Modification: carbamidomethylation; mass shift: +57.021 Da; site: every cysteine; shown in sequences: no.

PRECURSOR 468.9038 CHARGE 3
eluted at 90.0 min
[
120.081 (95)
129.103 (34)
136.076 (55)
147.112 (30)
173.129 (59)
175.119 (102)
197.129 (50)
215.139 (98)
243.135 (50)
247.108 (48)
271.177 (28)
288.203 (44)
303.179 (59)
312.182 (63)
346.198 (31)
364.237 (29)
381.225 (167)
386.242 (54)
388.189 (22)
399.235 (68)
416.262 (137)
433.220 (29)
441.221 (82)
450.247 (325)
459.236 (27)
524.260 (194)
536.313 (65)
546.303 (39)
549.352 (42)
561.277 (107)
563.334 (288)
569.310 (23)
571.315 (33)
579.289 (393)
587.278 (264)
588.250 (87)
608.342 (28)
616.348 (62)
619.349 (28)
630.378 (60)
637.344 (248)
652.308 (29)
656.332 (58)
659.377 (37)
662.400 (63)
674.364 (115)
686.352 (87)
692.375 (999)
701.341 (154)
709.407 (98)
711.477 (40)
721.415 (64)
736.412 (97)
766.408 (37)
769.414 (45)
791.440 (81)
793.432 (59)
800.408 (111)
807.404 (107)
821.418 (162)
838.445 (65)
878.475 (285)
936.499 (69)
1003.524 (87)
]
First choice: QYLAEVLM[+15.9949]EHR
How sure: 0.99
Also possible: none close
Mods: oxidation on M8 | Theoretical neutral mass: 1403.6867 Da | Mass error: +2.0 ppm | Explained intensity: 23% | Residues the ladder does not order: Q1-E5
Peak labels:
  136.08 immonium Y
  175.12 y1
  312.18 y2
  388.19 b3-17
  441.22 y3
  524.26 y4-64
  587.28 b5-18
  588.25 y4
  637.34 y5-64
  686.35 b6-18
  701.34 y5
  736.41 y6-64
  800.41 y6

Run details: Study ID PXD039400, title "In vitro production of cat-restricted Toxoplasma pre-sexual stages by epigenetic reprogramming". Species in the dataset: Homo sapiens and Toxoplasma gondii RH. Sample conditions: strain: RH AP2XII-1 mAID / AP2XI-2 mAID; material: infected human foreskin fibroblast cells; genotype: AP2XII-1 and AP2XI-2 conditional double knockdown (auxin-inducible degron); treatment: indole-3-acetic acid (AP2 depletion); time: 48 h; medium: DMEM with 10% fetal bovine serum. Proteolysis: trypsin. Mass spectrometer used: Q Exactive HF.